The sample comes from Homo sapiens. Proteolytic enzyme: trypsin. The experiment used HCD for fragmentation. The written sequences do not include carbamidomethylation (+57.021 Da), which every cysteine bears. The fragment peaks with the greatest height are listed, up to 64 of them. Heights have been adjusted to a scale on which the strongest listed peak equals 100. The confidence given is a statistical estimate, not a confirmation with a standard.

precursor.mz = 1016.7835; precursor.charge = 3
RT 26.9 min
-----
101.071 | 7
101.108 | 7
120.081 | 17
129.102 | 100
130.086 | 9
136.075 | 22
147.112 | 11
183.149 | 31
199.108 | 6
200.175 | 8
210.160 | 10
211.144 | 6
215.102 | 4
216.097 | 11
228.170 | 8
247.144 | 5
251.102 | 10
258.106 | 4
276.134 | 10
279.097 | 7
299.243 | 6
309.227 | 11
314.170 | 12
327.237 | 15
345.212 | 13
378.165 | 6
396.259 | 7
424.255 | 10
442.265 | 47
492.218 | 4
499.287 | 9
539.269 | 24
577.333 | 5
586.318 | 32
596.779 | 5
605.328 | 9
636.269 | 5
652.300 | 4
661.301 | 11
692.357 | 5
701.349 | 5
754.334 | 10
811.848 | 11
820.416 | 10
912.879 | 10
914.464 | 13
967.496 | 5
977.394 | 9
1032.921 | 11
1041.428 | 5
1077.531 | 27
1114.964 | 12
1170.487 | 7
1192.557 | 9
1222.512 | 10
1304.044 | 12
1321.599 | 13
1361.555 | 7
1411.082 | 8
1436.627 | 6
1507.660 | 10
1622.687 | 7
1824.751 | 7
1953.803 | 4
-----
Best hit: KVVDYSQFQESDDADEDYGRDSGPPTK
Assignment confidence: 99%
Elemental formula: C129H190N34O52
Precursor error: +0.6 ppm
Backbone bonds with an ion: 22 of 26
Observed mass: 3047.329 Da
Matched peaks: y(1)-H2O 129.102; b(4) 442.265; y(6) 586.318; y(10) 1077.531; y(10)++ 539.269; immonium Y 136.075; immonium F 120.081; b(3) 327.237; y(3) 345.212; y(9) 914.464; y(12) 1321.599; y(20)++ 1114.964; internal VVD 314.170; b(23)++ 1304.044; y(12)++ 661.301; y(15)++ 811.848; y(19)-NH3++ 1032.921; internal SQ 216.097; y(1) 147.112; b(3)-H2O 309.227; b(7) 820.416; y(17)++ 912.879; y(22)++ 1222.512; b(2)-H2O 210.160; internal YS 251.102; internal QF 276.134; y(14) 1507.660; b(4)-H2O 424.255; y(14)++ 754.334; y(18)++ 977.394; y(11) 1192.557; y(1)-NH3 130.086; y(5) 499.287; b(5) 605.328; a(2) 200.175; y(25)++ 1411.082; b(2) 228.170; y(24)++ 1361.555; a(1) 101.108; immonium Q 101.071; y(17) 1824.751; y(21)-NH3++ 1170.487; y(15) 1622.687; internal DY 279.097; a(3) 299.243; y(13) 1436.627; b(2)-NH3 211.144; internal PT 199.108; internal VDY 378.165; b(6) 692.357; a(5) 577.333; b(8) 967.496; y(7) 701.349; y(19)++ 1041.428; y(11)++ 596.779; y(18) 1953.803; internal QE 258.106; internal DYGR 492.218; internal VD 215.102; y(12)-H2O++ 652.300